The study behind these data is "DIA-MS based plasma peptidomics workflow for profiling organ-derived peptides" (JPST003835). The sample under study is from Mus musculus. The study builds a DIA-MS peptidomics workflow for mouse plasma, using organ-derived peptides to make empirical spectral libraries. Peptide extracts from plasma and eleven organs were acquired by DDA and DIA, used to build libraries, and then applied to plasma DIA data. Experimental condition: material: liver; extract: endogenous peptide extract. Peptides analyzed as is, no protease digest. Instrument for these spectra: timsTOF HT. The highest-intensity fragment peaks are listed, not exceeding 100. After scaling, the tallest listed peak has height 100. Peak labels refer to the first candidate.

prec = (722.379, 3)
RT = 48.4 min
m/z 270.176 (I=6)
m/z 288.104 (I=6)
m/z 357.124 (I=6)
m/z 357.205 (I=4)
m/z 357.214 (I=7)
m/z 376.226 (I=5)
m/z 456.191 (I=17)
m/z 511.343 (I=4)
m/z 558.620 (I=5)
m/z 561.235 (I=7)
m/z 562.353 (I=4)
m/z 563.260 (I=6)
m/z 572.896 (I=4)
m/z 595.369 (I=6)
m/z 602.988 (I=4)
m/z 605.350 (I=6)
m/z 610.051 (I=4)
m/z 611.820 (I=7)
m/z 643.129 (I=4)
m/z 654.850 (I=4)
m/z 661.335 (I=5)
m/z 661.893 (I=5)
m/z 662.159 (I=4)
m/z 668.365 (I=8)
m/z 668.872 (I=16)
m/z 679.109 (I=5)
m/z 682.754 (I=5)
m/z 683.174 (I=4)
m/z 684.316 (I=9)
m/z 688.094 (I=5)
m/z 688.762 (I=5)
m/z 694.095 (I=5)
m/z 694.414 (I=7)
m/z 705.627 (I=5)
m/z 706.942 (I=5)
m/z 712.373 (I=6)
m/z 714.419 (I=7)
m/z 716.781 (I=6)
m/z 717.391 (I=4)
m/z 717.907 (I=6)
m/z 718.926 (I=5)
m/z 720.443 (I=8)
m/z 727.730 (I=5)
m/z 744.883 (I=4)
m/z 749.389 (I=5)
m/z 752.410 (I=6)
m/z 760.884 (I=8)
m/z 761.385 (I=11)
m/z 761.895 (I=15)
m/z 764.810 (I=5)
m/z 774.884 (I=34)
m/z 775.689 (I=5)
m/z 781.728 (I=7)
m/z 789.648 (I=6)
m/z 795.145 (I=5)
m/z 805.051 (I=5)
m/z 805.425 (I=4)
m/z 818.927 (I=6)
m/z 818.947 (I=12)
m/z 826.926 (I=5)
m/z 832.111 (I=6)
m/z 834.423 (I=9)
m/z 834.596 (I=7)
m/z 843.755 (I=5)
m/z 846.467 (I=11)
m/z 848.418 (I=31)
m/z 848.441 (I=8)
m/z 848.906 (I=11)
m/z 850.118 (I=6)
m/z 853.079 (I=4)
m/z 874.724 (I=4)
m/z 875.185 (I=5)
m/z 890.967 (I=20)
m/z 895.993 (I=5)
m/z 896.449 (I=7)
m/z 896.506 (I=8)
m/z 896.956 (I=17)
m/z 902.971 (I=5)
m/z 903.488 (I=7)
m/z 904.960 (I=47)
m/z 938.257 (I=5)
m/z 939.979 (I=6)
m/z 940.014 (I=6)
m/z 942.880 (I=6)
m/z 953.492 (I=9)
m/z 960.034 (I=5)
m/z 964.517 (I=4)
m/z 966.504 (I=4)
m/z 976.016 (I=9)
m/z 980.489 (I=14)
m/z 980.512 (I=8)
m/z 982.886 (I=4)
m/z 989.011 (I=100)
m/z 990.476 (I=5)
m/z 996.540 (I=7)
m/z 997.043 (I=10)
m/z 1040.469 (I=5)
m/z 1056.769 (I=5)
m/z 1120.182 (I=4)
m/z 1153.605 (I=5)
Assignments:
* 288.104 = b2
* 357.124 = b3-H2O
* 357.214 = y4
* 456.191 = b4-H2O
* 561.235 = b5
* 611.820 = b11-NH3++
* 774.884 = b14++
* 846.467 = y16++
* 848.418 = b15++
* 895.993 = y17++
* 896.449 = b16-NH3++
* 904.960 = b16++
* 953.492 = b17++
* 980.489 = b18-NH3++
* 989.011 = b18++
* 996.540 = y19++
* 997.043 = y19++ iso1
* 1153.605 = y11
Peptide: [Acetyl]-MNSVSPRVVLNDGHFIPALG, firm
PTMs: acetylation on the N-terminus; Bond coverage: 11 of 19; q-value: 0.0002; Taxon: Mus musculus; Neutral mass: 2164.115 Da